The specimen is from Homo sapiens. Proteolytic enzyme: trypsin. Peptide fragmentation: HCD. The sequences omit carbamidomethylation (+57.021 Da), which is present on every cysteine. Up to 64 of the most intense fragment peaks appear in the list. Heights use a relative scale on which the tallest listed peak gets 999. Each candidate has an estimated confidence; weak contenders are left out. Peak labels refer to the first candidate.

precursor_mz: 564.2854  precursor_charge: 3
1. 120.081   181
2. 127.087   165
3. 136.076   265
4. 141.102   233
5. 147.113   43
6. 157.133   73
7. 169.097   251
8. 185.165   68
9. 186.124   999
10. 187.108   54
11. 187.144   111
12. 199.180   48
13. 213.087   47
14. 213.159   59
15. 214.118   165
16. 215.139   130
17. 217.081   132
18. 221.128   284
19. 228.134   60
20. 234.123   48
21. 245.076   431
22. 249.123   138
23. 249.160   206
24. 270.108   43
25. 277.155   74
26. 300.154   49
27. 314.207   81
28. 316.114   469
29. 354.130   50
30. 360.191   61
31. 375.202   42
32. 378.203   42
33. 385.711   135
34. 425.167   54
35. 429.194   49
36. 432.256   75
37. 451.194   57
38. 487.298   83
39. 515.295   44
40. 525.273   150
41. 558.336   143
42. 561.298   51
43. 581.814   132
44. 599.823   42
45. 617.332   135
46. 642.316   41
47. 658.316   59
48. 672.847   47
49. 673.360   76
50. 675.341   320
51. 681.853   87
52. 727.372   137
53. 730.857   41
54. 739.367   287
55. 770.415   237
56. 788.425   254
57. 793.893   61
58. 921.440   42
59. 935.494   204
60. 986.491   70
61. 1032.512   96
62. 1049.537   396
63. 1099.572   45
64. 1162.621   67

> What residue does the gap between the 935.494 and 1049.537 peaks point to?
Taking the difference yields 114.043, in agreement with asparagine (N), residue mass 114.043.

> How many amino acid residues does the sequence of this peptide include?
It has 14 residues.

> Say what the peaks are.
F immonium at 120.081; y1 at 147.113; a2 at 186.124; b2 at 214.118; internal DE-CO at 217.081; internal IN at 228.134; internal DE at 245.076; internal DEA at 316.114; internal INF at 375.202; y6-H2O^2 at 385.711; y3 at 432.256; y8^2 at 525.273; y4 at 561.298; y9^2 at 581.814; y10^2 at 617.332; y5-NH3 at 658.316; y11-H2O^2 at 672.847; y5 at 675.341; y11^2 at 681.853; y12-NH3^2 at 730.857; y12^2 at 739.367; y6-H2O at 770.415; y6 at 788.425; y7 at 935.494; y8-NH3 at 1032.512; y8 at 1049.537; y9 at 1162.621

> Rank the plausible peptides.
1) NVDEAINFINEREK, probability 0.99

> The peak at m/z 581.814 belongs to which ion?
The peak at m/z 581.814 comes from y9^2, that is, the last 9 residues (INFINEREK), charge 2+.

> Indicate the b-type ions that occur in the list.
b2.

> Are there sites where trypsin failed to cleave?
Yes: after R12 (1 in all).